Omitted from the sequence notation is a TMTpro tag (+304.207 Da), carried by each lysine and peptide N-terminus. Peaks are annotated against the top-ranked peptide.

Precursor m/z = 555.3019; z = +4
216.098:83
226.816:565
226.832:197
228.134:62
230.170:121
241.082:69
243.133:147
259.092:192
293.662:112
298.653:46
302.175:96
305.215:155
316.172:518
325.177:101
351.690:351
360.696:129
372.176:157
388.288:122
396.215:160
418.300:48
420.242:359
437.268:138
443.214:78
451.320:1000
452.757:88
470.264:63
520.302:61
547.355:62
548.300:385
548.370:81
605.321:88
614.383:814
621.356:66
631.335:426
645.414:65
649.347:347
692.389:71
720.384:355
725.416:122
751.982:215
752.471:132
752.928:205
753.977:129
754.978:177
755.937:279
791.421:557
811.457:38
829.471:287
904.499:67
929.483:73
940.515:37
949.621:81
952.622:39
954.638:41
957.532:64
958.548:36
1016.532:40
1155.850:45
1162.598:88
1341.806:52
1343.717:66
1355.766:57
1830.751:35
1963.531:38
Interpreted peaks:
ion	m/z
internal-QS	216.098
internal-VQ	228.134
internal-EE-H2O	241.082
internal-LE	243.133
internal-EE	259.092
cleaved tag	305.215
internal-LEE	372.176
b1	420.242
internal-ALEE	443.214
y1	451.320
y5-H2O++	470.264
a2	520.302
b2	548.300
y2	614.383
a3	621.356
b3-H2O	631.335
b3	649.347
a4	692.389
b4	720.384
y3-NH3	725.416
b5	791.421
y4-H2O	811.457
y4	829.471
b6	904.499
y5	957.532
b8	1162.598
Assignment: DQTAALEEVQSQYK
Assignment confidence: secure, 99%
Modifications: only the fixed ones
Elemental formula: C84[13C]14H158N20[15N]4O33
Error: +0.5 ppm
Explained intensity: 56%
Bonds covered: 11 of 13
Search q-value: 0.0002
Source protein: Bdellovibrio beta-sandwich domain-containing protein (Bd1859, Q6MLZ4)
Residues: 448-461
Species: Bdellovibrio bacteriovorus
Precursor neutral mass: 2217.178 Da

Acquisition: The sample was prepared from Bdellovibrio bacteriovorus HD100. Recorded for this sample: strain: HD100 and K-12 MG1655; material: cell pellet; genotype: wild type; medium: Ca/HEPES buffer. Digestion protease: trypsin. Acquisition was done on Orbitrap Fusion Lumos.